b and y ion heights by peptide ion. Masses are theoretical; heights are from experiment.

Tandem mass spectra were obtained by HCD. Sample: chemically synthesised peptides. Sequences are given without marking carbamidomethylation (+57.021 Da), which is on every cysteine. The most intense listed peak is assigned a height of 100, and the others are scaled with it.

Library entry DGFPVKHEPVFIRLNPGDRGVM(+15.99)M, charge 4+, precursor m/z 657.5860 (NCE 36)
(150.0583,22.94) "y1"
(173.0557,23.62) "b2"
(297.0937,10.65) "y2"
(320.1241,25.39) "b3"
(391.2032,16.16) "b7++"
(417.1768,5.04) "b4"
(439.6966,6.89) "y8++"
(455.7245,23.41) "b8++"
(504.2509,9.49) "b9++"
(516.2453,3.34) "b5"
(553.7851,1.34) "b10++"
(573.3007,23.16) "y15+++"
(609.2847,10.83) "y5"
(631.3106,5.31) "y11++"
(662.0012,16.16) "y17+++"
(687.8527,14.65) "y12++"
(704.6996,18.85) "y18+++"
(724.3116,1.42) "y6"
(737.7224,5.85) "y19+++"
(761.3868,67.33) "y13++"
(770.0733,58.54) "y20+++"
(781.3992,5.23) "b7"
(810.9211,24.08) "y14++"
(818.4539,2.37) "b14++"
(819.0961,2.37) "y21+++"
(859.4474,100.00) "y15++"
(878.3859,6.93) "y8"
(910.4418,12.99) "b8"
(923.9688,22.19) "y16++"
(992.4982,31.23) "y17++"
(1056.5457,6.71) "y18++"
(1105.5128,1.63) "y10"
(1106.0800,1.83) "y19++"
(1106.5629,2.38) "b10"

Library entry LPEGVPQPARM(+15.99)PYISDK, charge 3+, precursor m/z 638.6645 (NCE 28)
(147.1128,4.48) "y1"
(211.1441,10.76) "b2"
(262.1397,3.00) "y2"
(340.1867,5.28) "b3"
(349.1718,8.43) "y3"
(397.2082,2.46) "b4"
(462.2558,0.94) "y4"
(496.2766,10.53) "b5"
(597.3028,7.24) "y10++"
(661.3321,1.89) "y11++"
(709.8585,100.00) "y12++"
(722.3719,2.53) "y6"
(726.8688,0.91) "b13++"
(759.3927,3.64) "y13++"
(787.9034,46.03) "y14++"
(852.4247,43.47) "y15++"
(884.4404,1.03) "b16++"
(900.9511,20.98) "y16++"
(1193.5983,4.03) "y10"

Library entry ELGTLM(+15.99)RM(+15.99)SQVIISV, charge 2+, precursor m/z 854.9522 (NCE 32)
(118.0863,5.54) "y1"
(205.1183,47.53) "y2"
(243.1339,14.70) "b2"
(300.1554,3.92) "b3"
(318.2024,13.32) "y3"
(401.2031,6.51) "b4"
(409.2155,1.64) "b7++"
(482.7332,3.56) "b8++"
(514.2871,3.94) "b5"
(526.2492,15.45) "b9++"
(590.2784,88.62) "b10++"
(639.8127,100.00) "b11++"
(696.3547,7.92) "b12++"
(817.4236,3.66) "b7"
(964.4590,6.45) "b8"
(1051.4911,9.32) "b9"
(1179.5497,21.94) "b10"
(1278.6180,34.57) "b11"
(1391.7021,23.03) "b12"
(1504.7863,3.63) "b13"

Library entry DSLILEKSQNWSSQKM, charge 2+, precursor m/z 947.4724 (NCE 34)
(203.0663,21.44) "b2"
(278.1533,50.68) "y2"
(316.1503,100.00) "b3"
(406.2119,5.91) "y3"
(429.2344,61.77) "b4"
(493.2439,19.51) "y4"
(542.3184,17.16) "b5"
(580.2759,24.17) "y5"
(612.2955,6.32) "y10++"
(671.3610,9.75) "b6"
(676.8168,3.37) "y11++"
(733.3588,8.06) "y12++"
(766.3552,12.60) "y6"
(789.9009,7.39) "y13++"
(846.4429,3.49) "y14++"
(880.3982,13.87) "y7"
(1008.4567,6.56) "y8"
(1095.4888,31.18) "y9"
(1128.5895,10.64) "b10"
(1223.5837,24.61) "y10"
(1352.6263,21.44) "y11"
(1465.7104,16.89) "y12"

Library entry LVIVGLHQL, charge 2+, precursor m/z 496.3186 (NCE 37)
(132.1019,1.49) "y1"
(213.1598,100.00) "b2"
(260.1605,12.57) "y2"
(326.2438,8.53) "b3"
(333.7003,0.66) "y6++"
(397.2194,73.78) "y3"
(482.3337,1.13) "b5"
(510.3035,5.15) "y4"
(567.3250,30.25) "y5"
(666.3933,28.88) "y6"
(779.4774,17.33) "y7"
(878.5458,2.25) "y8"

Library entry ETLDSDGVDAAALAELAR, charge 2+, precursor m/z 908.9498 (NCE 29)
(175.1190,5.72) "y1"
(231.0975,10.14) "b2"
(246.1561,7.34) "y2"
(344.1816,2.12) "b3"
(359.2401,10.38) "y3"
(459.2086,5.96) "b4"
(488.2827,12.41) "y4"
(546.2406,2.55) "b5"
(559.3198,25.78) "y5"
(661.2675,3.26) "b6"
(672.4039,20.96) "y6"
(679.8492,0.58) "y14++"
(718.2890,4.49) "b7"
(743.4410,32.47) "y7"
(793.9047,2.46) "y16++"
(814.4781,35.62) "y8"
(817.3574,3.41) "b8"
(885.5153,36.23) "y9"
(932.3843,1.52) "b9"
(1000.5422,100.00) "y10"
(1003.4214,0.84) "b10"
(1074.4586,1.65) "b11"
(1099.6106,16.17) "y11"
(1145.4957,0.56) "b12"
(1156.6321,51.27) "y12"
(1271.6591,28.69) "y13"
(1358.6910,32.62) "y14"
(1473.7180,30.47) "y15"
(1586.8020,4.78) "y16"

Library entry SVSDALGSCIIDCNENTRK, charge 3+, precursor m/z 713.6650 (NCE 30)
(147.1128,21.00) "y1"
(187.1077,34.72) "b2"
(303.2139,5.36) "y2"
(389.1667,6.85) "b4"
(460.2038,7.76) "b5"
(573.2878,5.18) "b6"
(575.2695,7.98) "y9++"
(631.8115,6.91) "y10++"
(711.8268,14.06) "y11++"
(755.3428,16.41) "y12++"
(761.3900,15.34) "y6"
(783.8536,100.00) "y13++"
(840.3956,52.98) "y14++"
(875.9142,25.90) "y15++"
(921.4207,27.25) "y7"
(933.4277,19.95) "y16++"
(976.9437,43.31) "y17++"
(1036.4476,38.82) "y8"
(1149.5317,29.39) "y9"
(1262.6157,9.89) "y10"
(1566.7000,8.00) "y13"

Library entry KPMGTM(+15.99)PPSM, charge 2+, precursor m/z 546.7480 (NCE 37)
(150.0583,37.06) "y1"
(226.1550,25.90) "b2"
(237.0903,100.00) "y2"
(331.6537,14.93) "b6++"
(334.1431,54.29) "y3"
(380.1800,8.49) "b7++"
(431.1959,92.94) "y4"
(515.2646,29.24) "b5"
(662.3000,96.33) "b6"
(759.3528,27.75) "b7"
(856.4056,8.68) "b8"

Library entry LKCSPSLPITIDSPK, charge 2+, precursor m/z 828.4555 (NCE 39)
(147.1128,30.62) "y1"
(242.1863,39.89) "b2"
(244.1656,75.10) "y2"
(331.1976,47.75) "y3"
(402.2169,35.89) "b3"
(446.2245,32.86) "y4"
(489.2490,7.46) "b4"
(559.3086,28.98) "y5"
(586.3018,4.01) "b5"
(660.3563,44.46) "y6"
(673.3338,4.15) "b6"
(773.4404,3.38) "y7"
(786.4178,5.73) "b7"
(870.4931,100.00) "y8"
(983.5771,11.84) "y9"
(1070.6093,14.53) "y10"
(1167.6620,36.11) "y11"
(1254.6940,13.46) "y12"
(1414.7246,9.50) "y13"

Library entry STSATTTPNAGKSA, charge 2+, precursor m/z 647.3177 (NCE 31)
(177.0870,8.23) "y2"
(189.0870,21.94) "b2"
(276.1190,4.26) "b3"
(305.1819,4.88) "y3"
(347.1561,4.58) "b4"
(362.2034,20.21) "y4"
(433.2405,7.95) "y5"
(448.2038,5.94) "b5"
(474.2433,2.21) "y10++"
(547.2834,3.11) "y6"
(549.2515,0.74) "b6"
(553.2778,0.84) "y12++"
(644.3362,100.00) "y7"
(650.2991,2.70) "b7"
(745.3839,25.66) "y8"
(846.4316,27.66) "y9"
(932.4319,2.48) "b10"
(947.4792,33.59) "y10"
(1018.5164,14.14) "y11"
(1105.5483,24.12) "y12"

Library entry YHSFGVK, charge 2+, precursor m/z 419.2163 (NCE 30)
(147.1128,40.04) "y1"
(246.1812,5.64) "y2"
(301.1295,68.16) "b2"
(303.2027,12.46) "y3"
(337.6847,100.00) "y6++"
(388.1616,7.34) "b3"
(450.2711,11.76) "y4"
(535.2300,0.74) "b4"
(537.3031,80.66) "y5"
(592.2514,12.90) "b5"
(674.3621,19.58) "y6"
(691.3198,6.23) "b6"